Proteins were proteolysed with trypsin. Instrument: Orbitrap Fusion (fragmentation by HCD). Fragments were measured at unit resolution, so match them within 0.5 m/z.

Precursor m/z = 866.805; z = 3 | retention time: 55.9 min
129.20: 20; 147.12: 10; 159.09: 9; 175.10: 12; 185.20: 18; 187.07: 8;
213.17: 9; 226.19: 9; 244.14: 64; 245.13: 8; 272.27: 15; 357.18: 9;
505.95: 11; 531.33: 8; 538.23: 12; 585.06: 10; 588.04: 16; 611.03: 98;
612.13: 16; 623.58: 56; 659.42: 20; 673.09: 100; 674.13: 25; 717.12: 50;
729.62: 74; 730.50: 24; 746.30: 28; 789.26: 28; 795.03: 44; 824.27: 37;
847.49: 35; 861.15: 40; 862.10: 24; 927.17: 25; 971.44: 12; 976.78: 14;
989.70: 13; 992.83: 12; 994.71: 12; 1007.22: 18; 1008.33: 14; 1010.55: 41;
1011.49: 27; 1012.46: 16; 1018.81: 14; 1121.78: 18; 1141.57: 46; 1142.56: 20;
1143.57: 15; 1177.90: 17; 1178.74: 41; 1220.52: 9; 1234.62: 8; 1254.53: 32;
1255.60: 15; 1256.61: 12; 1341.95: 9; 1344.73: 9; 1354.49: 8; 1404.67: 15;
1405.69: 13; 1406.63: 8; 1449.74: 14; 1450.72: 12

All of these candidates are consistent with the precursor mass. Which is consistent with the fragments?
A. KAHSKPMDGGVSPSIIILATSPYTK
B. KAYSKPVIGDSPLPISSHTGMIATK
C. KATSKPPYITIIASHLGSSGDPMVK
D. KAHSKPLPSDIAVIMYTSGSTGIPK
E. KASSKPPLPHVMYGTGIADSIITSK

Result: D, KAHSKPLPSDIAVIMYTSGSTGIPK. b and y ion matches: 4 for A, 4 for B, 3 for C, 20 for D and 2 for E.

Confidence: 0.99
Peak annotations:
147.12	y1
244.14	y2
357.18	y3
659.42	y7
746.30	y8
847.49	y9
1010.55	y10
505.95	y10^2
1141.57	y11
1254.53	y12
824.27	y24^3
531.33	b10^2
588.04	b11^2
623.58	b12^2
1344.73	b13
673.09	b13^2
729.62	b14^2
795.03	b15^2
927.17	b17^2
1121.78	b22^2
129.20	y1-H2O
226.19	y2-H2O
861.15	p-H2O^3
1011.49	y10 isotope
1142.56	y11 isotope
1255.60	y12 isotope